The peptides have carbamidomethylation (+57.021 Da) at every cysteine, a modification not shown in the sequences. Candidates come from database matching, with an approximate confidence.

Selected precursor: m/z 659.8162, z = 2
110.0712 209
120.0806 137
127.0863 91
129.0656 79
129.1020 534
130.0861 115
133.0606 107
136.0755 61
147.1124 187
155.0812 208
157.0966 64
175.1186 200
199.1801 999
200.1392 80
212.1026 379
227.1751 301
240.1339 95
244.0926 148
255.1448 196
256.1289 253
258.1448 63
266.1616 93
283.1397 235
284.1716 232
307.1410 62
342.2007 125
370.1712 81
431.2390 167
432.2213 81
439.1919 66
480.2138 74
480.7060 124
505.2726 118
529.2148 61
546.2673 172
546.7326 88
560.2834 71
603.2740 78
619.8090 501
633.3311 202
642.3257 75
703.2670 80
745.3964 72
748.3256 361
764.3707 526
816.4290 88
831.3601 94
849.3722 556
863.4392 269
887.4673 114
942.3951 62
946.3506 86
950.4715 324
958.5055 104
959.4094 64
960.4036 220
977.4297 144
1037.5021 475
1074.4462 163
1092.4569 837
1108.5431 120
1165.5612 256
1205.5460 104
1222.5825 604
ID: LLDQTSDDFHK
Assignment confidence: 99%
Modified residues: none
Molecular formula: C57H87N15O21
Calculated mass: 1317.6201 Da
Error: -1.7 ppm
Bonds covered: 9 of 10
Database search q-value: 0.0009
Precursor neutral mass: 1317.618 Da
Residues whose order the peaks leave open: S6-D7
Annotation:
H immonium	110.07
F immonium	120.08
y1-H2O	129.10
y1-NH3	130.09
y1	147.11
a2	199.18
b2	227.18
int DQ	244.09
y2-H2O	266.16
y2	284.17
b3	342.20
y3	431.24
y8-H2O²⁺	480.21
y8-NH3²⁺	480.71
y4	546.27
y9²⁺	546.73
y10²⁺	603.27
y6	748.33
y7-H2O	831.36
y7	849.37
y8-NH3	960.40
y8	977.43
y9-H2O	1074.45
y9	1092.46
y10	1205.55

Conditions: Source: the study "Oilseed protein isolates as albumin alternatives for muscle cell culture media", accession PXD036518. Conditions of this sample: organism: Glycine max; material: soybean protein isolate; extract: alkaline extraction, acid precipitation, soluble at pH 7.2, ultrafiltration 3 kDa. Digested with trypsin. Peptides were fragmented with HCD and the spectra were recorded on Orbitrap Exploris 480.